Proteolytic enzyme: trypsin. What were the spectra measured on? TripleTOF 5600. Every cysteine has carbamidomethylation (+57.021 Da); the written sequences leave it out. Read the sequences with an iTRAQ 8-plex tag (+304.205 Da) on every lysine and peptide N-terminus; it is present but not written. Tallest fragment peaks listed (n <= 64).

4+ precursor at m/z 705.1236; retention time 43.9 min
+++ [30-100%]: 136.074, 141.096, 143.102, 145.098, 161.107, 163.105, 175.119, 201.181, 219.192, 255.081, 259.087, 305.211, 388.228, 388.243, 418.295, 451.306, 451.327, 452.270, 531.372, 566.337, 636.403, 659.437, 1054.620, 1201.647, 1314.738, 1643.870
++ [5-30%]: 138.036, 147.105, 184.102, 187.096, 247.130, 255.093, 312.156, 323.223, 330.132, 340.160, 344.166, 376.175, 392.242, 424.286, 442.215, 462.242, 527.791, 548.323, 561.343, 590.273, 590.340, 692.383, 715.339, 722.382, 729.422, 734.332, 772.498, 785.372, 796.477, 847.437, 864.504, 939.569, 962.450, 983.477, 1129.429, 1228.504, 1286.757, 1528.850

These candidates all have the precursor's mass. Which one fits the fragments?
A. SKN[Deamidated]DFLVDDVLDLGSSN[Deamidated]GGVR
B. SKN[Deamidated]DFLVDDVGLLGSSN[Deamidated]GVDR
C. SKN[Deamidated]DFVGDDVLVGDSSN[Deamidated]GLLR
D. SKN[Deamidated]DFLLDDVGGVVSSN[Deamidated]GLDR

Candidate A. b and y ions matched in the spectrum: 11 for A, 7 for B, 4 for C and 5 for D.

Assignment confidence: 98%
Assigned peaks: y1 = 175.119 | tag ion = 305.211 | y4 = 388.228 | b1 = 392.242 | y8 = 734.332 | y9 = 847.437 | b3 = 939.569 | y10 = 962.450 | b5 = 1201.647 | a6 = 1286.757 | b6 = 1314.738 | b8 = 1528.850 | b9 = 1643.870